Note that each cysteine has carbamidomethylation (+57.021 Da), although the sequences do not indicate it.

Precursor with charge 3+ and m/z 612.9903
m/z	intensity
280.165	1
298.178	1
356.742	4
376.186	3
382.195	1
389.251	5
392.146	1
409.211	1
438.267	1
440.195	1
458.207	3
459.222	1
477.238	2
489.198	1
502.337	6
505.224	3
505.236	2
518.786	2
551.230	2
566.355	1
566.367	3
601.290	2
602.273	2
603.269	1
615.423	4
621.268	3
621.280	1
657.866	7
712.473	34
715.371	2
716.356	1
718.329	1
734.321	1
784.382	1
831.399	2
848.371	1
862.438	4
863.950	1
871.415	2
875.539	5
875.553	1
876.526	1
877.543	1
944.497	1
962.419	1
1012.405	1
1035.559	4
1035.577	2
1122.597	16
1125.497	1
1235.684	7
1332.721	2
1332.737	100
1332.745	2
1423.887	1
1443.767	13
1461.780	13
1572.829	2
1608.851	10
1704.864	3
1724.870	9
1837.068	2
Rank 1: LDFEPLSCYPIINKK
Estimated probability: 99%
Alternative assignments: -
Precursor error: -0.0 ppm; Bond coverage: 12 of 14; Species: Chryseobacterium nematophagum
Peaks accounted for:
280.165	PLS-H2O internal
298.178	PLS internal
356.742	y6++
376.186	b3
389.251	y3
392.146	DFE internal
438.267	y7++
458.207	PLSC internal
477.238	a4
489.198	DFEP internal
502.337	y4
505.224	b4
566.367	PIINK internal
602.273	b5
615.423	y5
621.268	PLSCY internal
657.866	y11-H2O++
712.473	y6
715.371	b6
718.329	PLSCYP internal
784.382	b7-H2O
862.438	y14++
875.539	y7
962.419	b8
1035.559	y8
1122.597	y9
1125.497	b9
1235.684	y10
1332.737	y11
1443.767	y12-H2O
1461.780	y12
1608.851	y13

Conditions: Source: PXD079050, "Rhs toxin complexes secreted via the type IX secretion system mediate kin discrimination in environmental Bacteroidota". Sample species: Chryseobacterium nematophagum. Sample details: material: culture supernatant (secreted proteins); time: overnight culture; extract: TCA precipitation. The protease here was trypsin. Measurements were performed with timsTOF HT as the instrument.